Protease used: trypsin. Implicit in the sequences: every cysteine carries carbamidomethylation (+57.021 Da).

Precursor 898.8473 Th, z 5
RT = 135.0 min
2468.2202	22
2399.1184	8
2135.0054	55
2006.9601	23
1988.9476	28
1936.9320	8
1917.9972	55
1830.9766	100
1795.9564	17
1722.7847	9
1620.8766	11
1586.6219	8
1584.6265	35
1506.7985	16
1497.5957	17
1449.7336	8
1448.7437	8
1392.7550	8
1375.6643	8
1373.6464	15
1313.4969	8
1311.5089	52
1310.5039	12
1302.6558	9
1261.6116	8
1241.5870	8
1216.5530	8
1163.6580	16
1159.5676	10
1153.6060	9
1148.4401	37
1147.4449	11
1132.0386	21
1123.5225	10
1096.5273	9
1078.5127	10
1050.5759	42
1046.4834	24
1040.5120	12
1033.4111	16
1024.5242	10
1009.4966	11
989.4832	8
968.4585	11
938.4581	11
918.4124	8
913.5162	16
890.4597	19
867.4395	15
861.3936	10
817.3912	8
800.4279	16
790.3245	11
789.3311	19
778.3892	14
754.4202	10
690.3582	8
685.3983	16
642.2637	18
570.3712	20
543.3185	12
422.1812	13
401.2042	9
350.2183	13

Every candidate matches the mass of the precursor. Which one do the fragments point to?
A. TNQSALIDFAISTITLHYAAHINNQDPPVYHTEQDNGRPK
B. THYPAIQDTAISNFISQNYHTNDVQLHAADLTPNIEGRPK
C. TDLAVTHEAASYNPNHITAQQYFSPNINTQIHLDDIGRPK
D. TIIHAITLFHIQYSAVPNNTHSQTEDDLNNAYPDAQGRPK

Answer: C

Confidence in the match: 99%
Assigned peaks: b4 = 401.2042, y5 = 570.3712, y6 = 685.3983, y7 = 800.4279, b16 2+ = 861.3936, y8 = 913.5162, b9 = 938.4581, b18 2+ = 968.4585, b10 = 1009.4966, y18-NH3 2+ = 1024.5242, y9 = 1050.5759, b11-H2O = 1078.5127, b11 = 1096.5273, b21-NH3 2+ = 1123.5225, b21 2+ = 1132.0386, y10 = 1163.6580, b12-H2O = 1241.5870, b13 = 1373.6464, y12 = 1392.7550, y13 = 1506.7985, y16 = 1830.9766, y17 = 1917.9972, y34-NH3 2+ = 1936.9320, b19-H2O = 1988.9476, b19 = 2006.9601, b20 = 2135.0054